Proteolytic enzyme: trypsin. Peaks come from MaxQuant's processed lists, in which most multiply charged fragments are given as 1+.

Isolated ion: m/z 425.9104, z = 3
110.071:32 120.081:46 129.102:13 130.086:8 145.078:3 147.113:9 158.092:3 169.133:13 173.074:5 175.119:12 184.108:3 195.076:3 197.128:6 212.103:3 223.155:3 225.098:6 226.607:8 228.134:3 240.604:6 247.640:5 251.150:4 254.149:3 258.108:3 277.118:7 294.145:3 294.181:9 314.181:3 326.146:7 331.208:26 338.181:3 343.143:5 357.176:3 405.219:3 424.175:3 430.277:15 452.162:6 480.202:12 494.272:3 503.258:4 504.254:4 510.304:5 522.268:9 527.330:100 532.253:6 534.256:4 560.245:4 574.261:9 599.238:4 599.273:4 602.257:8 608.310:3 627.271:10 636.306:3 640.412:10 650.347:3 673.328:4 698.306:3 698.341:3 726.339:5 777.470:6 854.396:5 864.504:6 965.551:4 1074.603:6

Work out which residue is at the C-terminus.
Arginine, R.

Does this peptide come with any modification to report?
Negative.

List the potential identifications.
- NPVTSHLPVGVR | near certain

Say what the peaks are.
[(527.330, "y5"), (110.071, "imm(H)"), (331.208, "y3"), (430.277, "y4"), (169.133, "PV-CO internal"), (175.119, "y1"), (640.412, "y6"), (522.268, "PVTSH internal"), (326.146, "TSH internal"), (225.098, "SH internal"), (864.504, "y8"), (197.128, "PV internal"), (777.470, "y7"), (510.304, "y5-NH3"), (965.551, "y9"), (251.150, "HL internal"), (158.092, "y1-NH3"), (314.181, "y3-NH3"), (338.181, "SHL internal"), (223.155, "HL-CO internal"), (636.306, "b6"), (195.076, "b2-NH3"), (184.108, "a2"), (212.103, "b2"), (254.149, "PVG internal"), (294.145, "b3-NH3"), (608.310, "a6")]

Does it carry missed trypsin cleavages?
Zero.

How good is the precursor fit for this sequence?
Compared with the calculated m/z (425.9104), the error amounts to -0.1 ppm.